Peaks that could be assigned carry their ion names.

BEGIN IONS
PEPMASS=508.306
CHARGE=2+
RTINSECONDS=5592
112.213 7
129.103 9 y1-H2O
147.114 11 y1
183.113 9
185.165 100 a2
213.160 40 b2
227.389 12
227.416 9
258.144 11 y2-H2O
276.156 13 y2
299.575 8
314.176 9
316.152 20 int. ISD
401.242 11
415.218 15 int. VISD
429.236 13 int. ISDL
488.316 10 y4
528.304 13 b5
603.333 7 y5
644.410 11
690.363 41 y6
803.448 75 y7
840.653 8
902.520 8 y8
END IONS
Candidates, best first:
* LVISDLVEK (near certain, 99%)
Modifications: none
Elemental formula: C46H82N10O15
Theoretical neutral mass: 1014.5961 Da
Explained intensity: 82%
Observed mass: 1014.597 Da
Stretches of unproven order: L6-V7

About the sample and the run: The specimen is from Streptococcus pneumoniae D39. Sample conditions: strain: D39; material: cell lysate; medium: C+Y medium; time: exponential phase (OD600 0.2); extract: GFP-Trap pull-down. The digest was prepared with trypsin. Note that the instrument was Orbitrap Exploris 480.